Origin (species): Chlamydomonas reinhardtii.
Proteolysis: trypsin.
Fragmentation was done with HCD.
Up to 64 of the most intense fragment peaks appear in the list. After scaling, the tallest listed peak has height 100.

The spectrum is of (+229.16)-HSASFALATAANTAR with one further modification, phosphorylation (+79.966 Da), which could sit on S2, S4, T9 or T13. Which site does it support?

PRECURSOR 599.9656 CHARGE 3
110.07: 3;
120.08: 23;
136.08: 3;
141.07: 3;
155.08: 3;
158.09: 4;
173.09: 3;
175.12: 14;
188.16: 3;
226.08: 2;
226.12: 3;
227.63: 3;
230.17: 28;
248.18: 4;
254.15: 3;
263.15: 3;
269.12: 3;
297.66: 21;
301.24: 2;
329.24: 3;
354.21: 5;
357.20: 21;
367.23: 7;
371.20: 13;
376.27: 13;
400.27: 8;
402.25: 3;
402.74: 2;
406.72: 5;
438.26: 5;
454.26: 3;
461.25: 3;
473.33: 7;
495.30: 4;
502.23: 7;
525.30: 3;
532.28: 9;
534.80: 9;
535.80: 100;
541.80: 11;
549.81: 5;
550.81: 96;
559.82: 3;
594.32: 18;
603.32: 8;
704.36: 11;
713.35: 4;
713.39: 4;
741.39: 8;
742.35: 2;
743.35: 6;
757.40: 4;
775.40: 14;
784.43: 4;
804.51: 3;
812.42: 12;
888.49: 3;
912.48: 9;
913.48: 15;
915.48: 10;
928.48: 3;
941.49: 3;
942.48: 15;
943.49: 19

The signal assigned to b3^2+ at 263.15, b2 at 454.26 and b3 at 525.30 is compatible with S4 and not with S2. Agreement with y7 at 704.36, y8 at 775.40 and y9 at 888.49 is found for S4 but not for T9. Supporting ion data: y5 at 532.28, y7 at 704.36 and y8 at 775.40. Fit: S4, not T13. Site assignment: S4 ((+229.16)-HSAS(+79.97)FALATAANTAR).

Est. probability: 0.99
Annotation:
175.12 → y1
461.25 → y4
532.28 → y5
603.32 → y6
704.36 → y7
775.40 → y8
888.49 → y9
367.23 → b1
454.26 → b2
227.63 → b2^2+
525.30 → b3
263.15 → b3^2+
158.09 → y1-17
757.40 → y8-18
254.15 → b3-18^2+
594.32 → b4-98
297.66 → b4-98^2+
741.39 → b5-98
371.20 → b5-98^2+
812.42 → b6-98
406.72 → b6-98^2+
110.07 → imm. H
120.08 → imm. F
230.17 → intact tag